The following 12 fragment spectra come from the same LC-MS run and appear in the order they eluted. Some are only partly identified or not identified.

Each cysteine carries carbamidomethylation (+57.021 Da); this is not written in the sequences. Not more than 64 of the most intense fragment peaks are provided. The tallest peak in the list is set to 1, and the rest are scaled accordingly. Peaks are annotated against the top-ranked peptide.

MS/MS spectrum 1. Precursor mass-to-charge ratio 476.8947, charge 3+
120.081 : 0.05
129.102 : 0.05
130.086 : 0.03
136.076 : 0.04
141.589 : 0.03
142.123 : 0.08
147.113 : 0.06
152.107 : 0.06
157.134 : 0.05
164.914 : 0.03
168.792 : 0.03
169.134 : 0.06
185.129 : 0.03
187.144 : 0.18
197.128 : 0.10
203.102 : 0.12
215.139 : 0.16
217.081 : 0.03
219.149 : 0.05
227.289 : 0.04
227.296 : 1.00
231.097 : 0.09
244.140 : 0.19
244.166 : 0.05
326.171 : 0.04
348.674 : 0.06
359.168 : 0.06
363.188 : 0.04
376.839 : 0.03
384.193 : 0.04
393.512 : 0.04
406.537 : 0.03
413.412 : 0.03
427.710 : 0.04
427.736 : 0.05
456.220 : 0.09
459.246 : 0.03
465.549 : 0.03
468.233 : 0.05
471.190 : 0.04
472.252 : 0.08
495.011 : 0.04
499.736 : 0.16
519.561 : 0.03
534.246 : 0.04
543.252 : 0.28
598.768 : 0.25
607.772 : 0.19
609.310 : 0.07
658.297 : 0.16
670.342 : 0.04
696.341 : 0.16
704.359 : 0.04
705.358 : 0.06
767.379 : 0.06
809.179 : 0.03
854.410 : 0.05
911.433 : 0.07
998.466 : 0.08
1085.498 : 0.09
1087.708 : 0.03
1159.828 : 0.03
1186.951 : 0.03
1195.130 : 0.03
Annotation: none
Plausible peptides: no reliable match

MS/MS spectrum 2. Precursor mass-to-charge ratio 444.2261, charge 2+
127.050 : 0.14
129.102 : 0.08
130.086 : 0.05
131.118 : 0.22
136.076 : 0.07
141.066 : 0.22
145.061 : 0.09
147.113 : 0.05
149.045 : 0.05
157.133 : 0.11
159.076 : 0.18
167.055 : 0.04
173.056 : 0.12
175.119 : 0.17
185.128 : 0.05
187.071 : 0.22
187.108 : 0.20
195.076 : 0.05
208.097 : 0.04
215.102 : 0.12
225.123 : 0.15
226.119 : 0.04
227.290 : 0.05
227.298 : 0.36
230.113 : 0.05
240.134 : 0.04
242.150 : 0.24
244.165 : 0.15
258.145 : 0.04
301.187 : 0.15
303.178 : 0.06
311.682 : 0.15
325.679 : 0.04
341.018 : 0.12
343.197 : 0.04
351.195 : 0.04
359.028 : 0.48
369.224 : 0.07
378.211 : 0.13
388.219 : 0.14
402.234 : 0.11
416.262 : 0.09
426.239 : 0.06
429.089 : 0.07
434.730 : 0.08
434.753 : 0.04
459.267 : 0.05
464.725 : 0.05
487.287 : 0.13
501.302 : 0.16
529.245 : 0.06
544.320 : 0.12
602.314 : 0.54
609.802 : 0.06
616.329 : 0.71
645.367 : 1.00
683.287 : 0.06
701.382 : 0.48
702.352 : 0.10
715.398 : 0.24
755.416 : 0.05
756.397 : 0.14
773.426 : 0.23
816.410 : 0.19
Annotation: none
Plausible peptides: no reliable match

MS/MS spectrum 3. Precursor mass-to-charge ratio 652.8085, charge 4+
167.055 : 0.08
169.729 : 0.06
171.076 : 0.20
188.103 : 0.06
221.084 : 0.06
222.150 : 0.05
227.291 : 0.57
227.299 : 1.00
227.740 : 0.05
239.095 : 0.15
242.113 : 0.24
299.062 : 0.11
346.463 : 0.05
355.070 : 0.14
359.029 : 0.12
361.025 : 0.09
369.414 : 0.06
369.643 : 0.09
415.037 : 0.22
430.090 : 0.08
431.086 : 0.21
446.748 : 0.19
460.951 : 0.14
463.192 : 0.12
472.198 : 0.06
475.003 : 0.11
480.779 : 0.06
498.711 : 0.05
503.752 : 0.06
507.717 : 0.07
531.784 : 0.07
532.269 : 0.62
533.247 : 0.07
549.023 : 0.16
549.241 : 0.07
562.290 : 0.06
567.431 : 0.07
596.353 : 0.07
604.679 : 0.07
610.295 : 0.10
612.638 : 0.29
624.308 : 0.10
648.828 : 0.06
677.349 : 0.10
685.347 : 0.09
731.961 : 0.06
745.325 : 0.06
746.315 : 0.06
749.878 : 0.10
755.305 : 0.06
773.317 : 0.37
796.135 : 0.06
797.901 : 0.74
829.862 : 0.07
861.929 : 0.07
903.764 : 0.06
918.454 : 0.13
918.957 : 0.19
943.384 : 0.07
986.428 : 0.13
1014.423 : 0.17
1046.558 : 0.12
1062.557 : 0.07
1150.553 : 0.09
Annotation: 446.75 (y10(2+)), 1062.56 (y12), 531.78 (y12(2+)), 685.35 (y15(2+)), 797.90 (y18(2+)), 532.27 (y18(3+)), 861.93 (y20(2+)), 918.45 (y21(2+)), 612.64 (y21(3+)), 773.32 (b8), 943.38 (b10), 472.20 (b10(2+)), 1014.42 (b11), 507.72 (b11(2+)), 755.31 (b8-H2O), 463.19 (b10-H2O(2+)), 498.71 (b11-H2O(2+)), 745.33 (a8), 986.43 (a11), 242.11 (int. P[Oxidation]GA), 533.25 (int. PGAP[Oxidation]GH), 918.96 (y21(2+) iso1)
Plausible peptides:
  GDRGENGSP[Oxidation]GAPGAP[Oxidation]GHP[Oxidation]GPP[Oxidation]GPVGPAGK (prob. 15%)
  GDRGENGSP[Oxidation]GAP[Oxidation]GAPGHP[Oxidation]GPP[Oxidation]GPVGPAGK (prob. 15%)
Localization is not certain.

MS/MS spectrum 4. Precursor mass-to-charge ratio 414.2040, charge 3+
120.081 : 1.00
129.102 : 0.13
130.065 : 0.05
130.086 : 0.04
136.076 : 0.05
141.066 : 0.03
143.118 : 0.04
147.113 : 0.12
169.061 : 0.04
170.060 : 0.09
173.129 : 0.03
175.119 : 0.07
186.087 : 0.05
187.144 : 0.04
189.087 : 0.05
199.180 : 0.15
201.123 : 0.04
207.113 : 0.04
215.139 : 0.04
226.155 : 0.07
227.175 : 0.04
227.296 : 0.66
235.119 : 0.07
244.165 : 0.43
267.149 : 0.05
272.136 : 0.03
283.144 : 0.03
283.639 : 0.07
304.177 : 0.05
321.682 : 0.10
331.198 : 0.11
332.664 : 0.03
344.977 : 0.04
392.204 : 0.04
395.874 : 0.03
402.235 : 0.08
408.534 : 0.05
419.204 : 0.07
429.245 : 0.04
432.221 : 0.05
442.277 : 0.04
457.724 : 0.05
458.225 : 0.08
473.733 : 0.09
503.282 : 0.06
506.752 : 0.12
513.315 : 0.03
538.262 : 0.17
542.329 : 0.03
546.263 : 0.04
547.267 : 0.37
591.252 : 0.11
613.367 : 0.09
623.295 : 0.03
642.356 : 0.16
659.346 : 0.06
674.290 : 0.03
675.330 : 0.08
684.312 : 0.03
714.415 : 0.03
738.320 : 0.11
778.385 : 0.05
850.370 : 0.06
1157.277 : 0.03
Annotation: 147.11 (y1), 244.17 (y2), 331.20 (y3), 402.24 (y4), 503.28 (y5), 675.33 (y7), 473.73 (y9(2+)), 547.27 (y10(2+)), 283.64 (b4(2+)), 623.30 (b5), 738.32 (b6), 129.10 (y1-H2O), 130.09 (y1-NH3), 226.16 (y2-H2O), 538.26 (y10-H2O(2+)), 267.15 (a2), 272.14 (int. RN[Deamidated]), 304.18 (int. FR), 419.20 (int. FRN[Deamidated]), 120.08 (immonium F)
Plausible peptides:
  FFRN[Deamidated]GDTASPK (prob. 99%)
Modified residues: deamidation on N4 | Explained intensity: 51%

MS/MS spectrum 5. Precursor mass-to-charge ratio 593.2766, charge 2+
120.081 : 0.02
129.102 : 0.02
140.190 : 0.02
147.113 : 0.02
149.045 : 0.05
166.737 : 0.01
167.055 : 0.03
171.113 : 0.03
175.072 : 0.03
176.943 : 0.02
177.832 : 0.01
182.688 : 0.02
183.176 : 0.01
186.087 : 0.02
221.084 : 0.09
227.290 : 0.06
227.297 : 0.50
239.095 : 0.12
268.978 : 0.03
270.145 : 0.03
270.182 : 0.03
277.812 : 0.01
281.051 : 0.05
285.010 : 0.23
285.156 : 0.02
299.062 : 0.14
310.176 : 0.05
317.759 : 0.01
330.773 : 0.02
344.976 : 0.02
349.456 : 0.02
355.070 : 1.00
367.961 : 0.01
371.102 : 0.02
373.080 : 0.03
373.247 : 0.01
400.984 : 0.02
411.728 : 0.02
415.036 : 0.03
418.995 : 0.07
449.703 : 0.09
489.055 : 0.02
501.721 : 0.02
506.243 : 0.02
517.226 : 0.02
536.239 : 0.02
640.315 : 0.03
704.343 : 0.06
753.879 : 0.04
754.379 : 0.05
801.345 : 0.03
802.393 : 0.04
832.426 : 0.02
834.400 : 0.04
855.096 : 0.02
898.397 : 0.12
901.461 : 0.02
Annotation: 147.11 (y1), 310.18 (y2), 801.35 (y6), 898.40 (y7), 449.70 (y7(2+)), 506.24 (y8(2+)), 175.07 (b2), 129.10 (y1-H2O), 834.40 (y7-CH4SO), 270.15 (b3-H2O)
Plausible peptides:
  SSLPTQM[Oxidation]DYK (prob. 75%)

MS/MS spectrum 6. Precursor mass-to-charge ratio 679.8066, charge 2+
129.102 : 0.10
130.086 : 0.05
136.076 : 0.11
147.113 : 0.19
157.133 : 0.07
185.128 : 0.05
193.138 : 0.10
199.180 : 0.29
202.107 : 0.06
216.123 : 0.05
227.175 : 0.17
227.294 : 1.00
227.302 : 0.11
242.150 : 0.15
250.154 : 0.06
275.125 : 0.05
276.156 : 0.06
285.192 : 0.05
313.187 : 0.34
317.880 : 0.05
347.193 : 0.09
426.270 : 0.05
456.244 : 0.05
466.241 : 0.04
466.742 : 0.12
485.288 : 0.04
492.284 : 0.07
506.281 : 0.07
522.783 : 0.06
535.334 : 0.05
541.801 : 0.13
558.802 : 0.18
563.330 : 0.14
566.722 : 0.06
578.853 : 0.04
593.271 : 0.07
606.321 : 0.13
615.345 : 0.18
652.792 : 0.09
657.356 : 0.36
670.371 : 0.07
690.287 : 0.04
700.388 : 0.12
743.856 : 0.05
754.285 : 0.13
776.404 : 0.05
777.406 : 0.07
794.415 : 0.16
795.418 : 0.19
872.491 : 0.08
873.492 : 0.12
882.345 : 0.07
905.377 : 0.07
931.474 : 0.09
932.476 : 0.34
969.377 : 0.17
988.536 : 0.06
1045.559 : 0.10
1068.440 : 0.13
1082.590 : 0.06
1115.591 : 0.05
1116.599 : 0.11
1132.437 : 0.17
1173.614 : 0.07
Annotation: 593.27 (y5), 882.35 (y7), 969.38 (y8), 1132.44 (y9), 566.72 (y9(2+)), 227.18 (b2), 905.38 (y8-CH4SO), 1068.44 (y9-CH4SO), 199.18 (a2), 136.08 (immonium Y)
Plausible peptides:
  ILYSQ[Deamidated]CGDVM[Oxidation]R (prob. 65%)

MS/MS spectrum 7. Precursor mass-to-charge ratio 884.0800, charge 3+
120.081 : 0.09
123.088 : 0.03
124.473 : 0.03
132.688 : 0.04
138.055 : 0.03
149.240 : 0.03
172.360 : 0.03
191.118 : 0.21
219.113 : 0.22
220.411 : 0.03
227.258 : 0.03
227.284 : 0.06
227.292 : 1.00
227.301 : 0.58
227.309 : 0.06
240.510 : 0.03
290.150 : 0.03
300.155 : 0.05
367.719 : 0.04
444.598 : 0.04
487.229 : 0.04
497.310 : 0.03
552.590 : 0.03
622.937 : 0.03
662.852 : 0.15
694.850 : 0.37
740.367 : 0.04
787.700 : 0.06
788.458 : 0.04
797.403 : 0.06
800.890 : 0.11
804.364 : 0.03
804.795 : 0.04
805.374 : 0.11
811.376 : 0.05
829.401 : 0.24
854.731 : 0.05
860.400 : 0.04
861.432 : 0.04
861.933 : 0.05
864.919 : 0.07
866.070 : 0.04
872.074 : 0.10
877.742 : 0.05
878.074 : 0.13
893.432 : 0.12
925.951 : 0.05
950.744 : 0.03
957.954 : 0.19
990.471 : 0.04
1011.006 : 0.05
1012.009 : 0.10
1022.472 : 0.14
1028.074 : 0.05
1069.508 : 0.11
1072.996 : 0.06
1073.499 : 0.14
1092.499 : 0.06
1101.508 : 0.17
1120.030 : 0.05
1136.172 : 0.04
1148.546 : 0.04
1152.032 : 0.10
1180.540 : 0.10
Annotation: 694.85 (y11(2+)), 800.89 (y13(2+)), 829.40 (y14(2+)), 864.92 (y15(2+)), 893.43 (y16(2+)), 957.95 (y17(2+)), 1022.47 (y18(2+)), 1073.00 (y19(2+)), 1101.51 (y20(2+)), 1152.03 (y21(2+)), 1180.54 (y22(2+)), 219.11 (b2), 290.15 (b3), 662.85 (y11-CH4SO(2+)), 797.40 (y14-CH4SO(2+)), 861.43 (y16-CH4SO(2+)), 925.95 (y17-CH4SO(2+)), 990.47 (y18-CH4SO(2+)), 1069.51 (y20-CH4SO(2+)), 1092.50 (y20-H2O(2+)), 1120.03 (y21-CH4SO(2+)), 1148.55 (y22-CH4SO(2+)), 487.23 (b6-H2O), 191.12 (a2), 877.74 (precursor-H2O(3+)), 878.07 (precursor-NH3(3+)), 120.08 (immonium F), 861.93 (y16-CH4SO(2+) iso1), 1073.50 (y19(2+) iso1)
Plausible peptides:
  AFAGTGTEEGAGPDPQM[Oxidation]LSEEVRQR via the M+1 peak (prob. 85%)
  AFAGTGTEEGAGPDP[Oxidation]QMLSEEVRQR via the M+1 peak (prob. 10%)
Localization is not certain.
Modified residues: oxidation on M17 | Explained intensity: 51%

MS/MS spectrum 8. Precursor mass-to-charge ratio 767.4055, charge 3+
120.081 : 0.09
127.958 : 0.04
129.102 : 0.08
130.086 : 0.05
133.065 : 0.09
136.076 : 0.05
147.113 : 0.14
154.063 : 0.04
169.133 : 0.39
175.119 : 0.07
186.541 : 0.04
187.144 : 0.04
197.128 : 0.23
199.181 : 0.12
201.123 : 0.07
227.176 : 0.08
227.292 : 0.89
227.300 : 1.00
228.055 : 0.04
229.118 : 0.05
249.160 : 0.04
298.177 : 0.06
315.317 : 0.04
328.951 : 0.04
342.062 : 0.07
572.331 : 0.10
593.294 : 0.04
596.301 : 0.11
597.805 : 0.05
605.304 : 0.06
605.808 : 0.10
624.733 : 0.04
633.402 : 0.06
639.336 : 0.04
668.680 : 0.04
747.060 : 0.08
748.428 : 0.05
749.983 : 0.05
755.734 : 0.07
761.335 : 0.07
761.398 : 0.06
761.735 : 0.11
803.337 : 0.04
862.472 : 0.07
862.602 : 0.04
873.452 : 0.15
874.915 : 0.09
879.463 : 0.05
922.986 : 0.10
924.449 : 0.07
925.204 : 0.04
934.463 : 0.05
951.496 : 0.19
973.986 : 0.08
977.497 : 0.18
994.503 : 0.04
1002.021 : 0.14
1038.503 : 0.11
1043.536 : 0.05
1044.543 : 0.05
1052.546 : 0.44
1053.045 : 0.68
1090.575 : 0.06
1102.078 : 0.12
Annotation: 175.12 (y1), 572.33 (y4), 873.45 (y14(2+)), 922.99 (y15(2+)), 951.50 (y16(2+)), 1002.02 (y17(2+)), 1052.55 (y18(2+)), 1102.08 (y19(2+)), 197.13 (b2), 298.18 (b3), 1043.54 (y18-H2O(2+)), 169.13 (a2), 761.40 (precursor-H2O(3+)), 761.74 (precursor-NH3(3+)), 120.08 (immonium F), 1053.05 (y18(2+) iso1)
Plausible peptides:
  PVTTGVSETVFLPREDHLFR (prob. 90%)
Modified residues: none | Explained intensity: 38%

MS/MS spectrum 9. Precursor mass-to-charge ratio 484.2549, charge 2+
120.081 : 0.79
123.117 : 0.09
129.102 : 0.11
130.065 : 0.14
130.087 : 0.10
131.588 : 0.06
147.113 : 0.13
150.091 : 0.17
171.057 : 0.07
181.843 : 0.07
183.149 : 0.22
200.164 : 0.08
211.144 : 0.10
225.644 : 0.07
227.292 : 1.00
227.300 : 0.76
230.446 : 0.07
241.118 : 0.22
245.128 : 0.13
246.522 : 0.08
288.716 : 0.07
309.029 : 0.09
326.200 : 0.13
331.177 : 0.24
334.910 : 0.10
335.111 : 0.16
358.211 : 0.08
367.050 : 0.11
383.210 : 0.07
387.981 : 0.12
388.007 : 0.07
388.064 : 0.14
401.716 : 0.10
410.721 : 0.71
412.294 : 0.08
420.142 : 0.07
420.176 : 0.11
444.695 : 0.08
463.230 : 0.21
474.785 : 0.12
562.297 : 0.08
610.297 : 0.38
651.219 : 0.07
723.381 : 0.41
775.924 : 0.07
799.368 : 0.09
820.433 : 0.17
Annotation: 147.11 (y1), 463.23 (y4), 610.30 (y5), 723.38 (y6), 820.43 (y7), 410.72 (y7(2+)), 245.13 (b2), 358.21 (b3), 562.30 (b5), 129.10 (y1-H2O), 130.09 (y1-NH3), 331.18 (y2-H2O), 120.08 (immonium F)
Plausible peptides:
  FPLFGGW[Oxidation]K (prob. 75%)

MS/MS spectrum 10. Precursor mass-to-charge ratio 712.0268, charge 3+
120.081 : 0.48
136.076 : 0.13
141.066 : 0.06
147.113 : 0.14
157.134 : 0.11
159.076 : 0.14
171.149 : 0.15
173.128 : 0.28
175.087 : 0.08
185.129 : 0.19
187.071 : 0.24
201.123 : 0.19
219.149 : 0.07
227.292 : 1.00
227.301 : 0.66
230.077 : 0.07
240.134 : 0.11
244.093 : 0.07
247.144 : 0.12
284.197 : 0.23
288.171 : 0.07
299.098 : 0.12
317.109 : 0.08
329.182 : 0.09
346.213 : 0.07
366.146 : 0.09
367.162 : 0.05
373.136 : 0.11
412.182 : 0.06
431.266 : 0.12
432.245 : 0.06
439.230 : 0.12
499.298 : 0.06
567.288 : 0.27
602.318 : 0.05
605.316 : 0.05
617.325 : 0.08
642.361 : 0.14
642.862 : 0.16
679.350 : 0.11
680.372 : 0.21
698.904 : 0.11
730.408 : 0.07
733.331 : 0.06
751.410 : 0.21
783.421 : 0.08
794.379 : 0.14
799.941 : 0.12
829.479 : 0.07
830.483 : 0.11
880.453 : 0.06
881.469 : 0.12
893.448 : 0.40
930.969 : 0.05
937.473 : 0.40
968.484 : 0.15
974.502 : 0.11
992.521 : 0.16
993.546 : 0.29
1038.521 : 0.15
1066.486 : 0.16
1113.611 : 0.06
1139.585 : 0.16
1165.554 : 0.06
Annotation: 147.11 (y1), 1113.61 (y9), 642.36 (y11(2+)), 698.90 (y12(2+)), 799.94 (y13(2+)), 881.47 (y14(2+)), 974.50 (y16(2+)), 187.07 (b2), 244.09 (b3), 373.14 (b4), 937.47 (y15-NH3(2+)), 159.08 (a2), 136.08 (immonium Y), 642.86 (y11(2+) iso1)
Plausible peptides:
  ADGEYW[Oxidation]LGLQNM[Oxidation]HLLTLK (prob. 40%)

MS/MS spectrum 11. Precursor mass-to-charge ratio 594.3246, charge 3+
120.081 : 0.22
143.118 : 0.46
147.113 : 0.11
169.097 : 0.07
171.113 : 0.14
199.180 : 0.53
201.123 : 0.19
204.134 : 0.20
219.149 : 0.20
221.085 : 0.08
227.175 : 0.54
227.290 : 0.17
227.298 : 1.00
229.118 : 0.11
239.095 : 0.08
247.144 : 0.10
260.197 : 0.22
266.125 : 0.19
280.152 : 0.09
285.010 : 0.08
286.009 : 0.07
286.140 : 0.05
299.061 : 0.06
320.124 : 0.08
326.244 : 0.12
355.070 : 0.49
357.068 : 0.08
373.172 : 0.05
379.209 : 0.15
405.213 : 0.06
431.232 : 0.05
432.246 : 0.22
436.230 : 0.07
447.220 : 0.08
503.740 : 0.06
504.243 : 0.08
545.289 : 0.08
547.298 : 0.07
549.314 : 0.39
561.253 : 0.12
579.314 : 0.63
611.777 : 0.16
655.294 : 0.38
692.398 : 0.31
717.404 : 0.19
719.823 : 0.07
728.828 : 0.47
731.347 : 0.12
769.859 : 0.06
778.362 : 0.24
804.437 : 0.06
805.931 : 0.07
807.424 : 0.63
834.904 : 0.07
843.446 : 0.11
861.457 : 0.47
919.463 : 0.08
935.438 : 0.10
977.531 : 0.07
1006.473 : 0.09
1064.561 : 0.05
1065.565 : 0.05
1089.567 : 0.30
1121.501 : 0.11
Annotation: 147.11 (y1), 260.20 (y2), 432.25 (y4), 579.31 (y5), 692.40 (y6), 807.42 (y7), 977.53 (y9), 1064.56 (y10), 805.93 (y16(2+)), 171.11 (b2), 436.23 (b5), 549.31 (b6), 717.40 (b8), 804.44 (b9), 861.46 (b10), 431.23 (b10(2+)), 1089.57 (b12), 545.29 (b12(2+)), 843.45 (b10-H2O), 143.12 (a2), 266.13 (int. GAH), 286.14 (int. GLD), 320.12 (int. FGD), 373.17 (int. SGLD), 379.21 (int. GAHL), 120.08 (immonium F), 1065.57 (y10 iso1)
Plausible peptides:
  AVGAHLPASGLDIFGDLK (prob. 99%)
Modified residues: none | Explained intensity: 45%

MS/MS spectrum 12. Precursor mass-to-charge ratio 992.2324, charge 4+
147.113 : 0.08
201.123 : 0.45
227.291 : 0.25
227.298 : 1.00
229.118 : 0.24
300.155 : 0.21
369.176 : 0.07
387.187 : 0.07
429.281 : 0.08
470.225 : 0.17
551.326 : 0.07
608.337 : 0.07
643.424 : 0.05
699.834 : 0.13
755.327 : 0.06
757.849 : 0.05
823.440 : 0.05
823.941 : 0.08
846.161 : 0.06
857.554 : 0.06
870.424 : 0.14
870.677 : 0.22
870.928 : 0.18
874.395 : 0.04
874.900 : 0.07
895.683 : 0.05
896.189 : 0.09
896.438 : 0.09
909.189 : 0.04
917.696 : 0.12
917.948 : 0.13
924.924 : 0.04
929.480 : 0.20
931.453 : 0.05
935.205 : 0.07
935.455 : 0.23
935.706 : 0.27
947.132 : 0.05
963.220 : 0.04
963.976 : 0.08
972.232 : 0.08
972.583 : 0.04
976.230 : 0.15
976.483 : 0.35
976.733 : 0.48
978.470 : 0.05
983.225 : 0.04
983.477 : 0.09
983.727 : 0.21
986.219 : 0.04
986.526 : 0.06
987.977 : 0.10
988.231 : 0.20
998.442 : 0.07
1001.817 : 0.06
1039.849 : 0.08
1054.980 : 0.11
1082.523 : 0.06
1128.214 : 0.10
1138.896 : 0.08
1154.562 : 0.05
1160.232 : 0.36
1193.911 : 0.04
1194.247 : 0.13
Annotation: 147.11 (y1), 643.42 (y5), 857.55 (y7), 429.28 (y7(2+)), 972.58 (y8), 608.34 (y10(2+)), 823.44 (y14(2+)), 929.48 (y16(2+)), 947.13 (y24(3+)), 1160.23 (y29(3+)), 1193.91 (y30(3+)), 935.21 (y32(4+)), 229.12 (b2), 300.16 (b3), 387.19 (b4), 699.83 (b12(2+)), 874.40 (b15(2+)), 924.92 (b16(2+)), 998.44 (b17(2+)), 1054.98 (b18(2+)), 369.18 (b4-H2O), 470.23 (b5-H2O), 201.12 (a2), 976.23 (precursor-CH4SO(4+)), 987.98 (precursor-NH3(4+)), 823.94 (y14(2+) iso1), 874.90 (b15(2+) iso1), 935.46 (y32(4+) iso1), 935.71 (y32(4+) iso2), 976.48 (precursor-CH4SO(4+) iso1), 976.73 (precursor-CH4SO(4+) iso2), 988.23 (precursor-NH3(4+) iso1), 1194.25 (y30(3+) iso1)
Plausible peptides:
  DIASTPHELYRN[Deamidated]DYATM[Oxidation]LPDSTEIDQDTINRIIK (prob. 85%)
Modified residues: deamidation on N12 and oxidation on M17 | Explained intensity: 56%

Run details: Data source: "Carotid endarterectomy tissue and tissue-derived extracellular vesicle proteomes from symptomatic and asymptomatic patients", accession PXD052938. The sample under study is from Homo sapiens. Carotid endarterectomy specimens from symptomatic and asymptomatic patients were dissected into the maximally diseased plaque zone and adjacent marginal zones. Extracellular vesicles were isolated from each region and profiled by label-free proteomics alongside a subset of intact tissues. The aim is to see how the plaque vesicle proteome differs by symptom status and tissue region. The enzyme used for digestion was trypsin. Instrument: Orbitrap Exploris 480, HCD.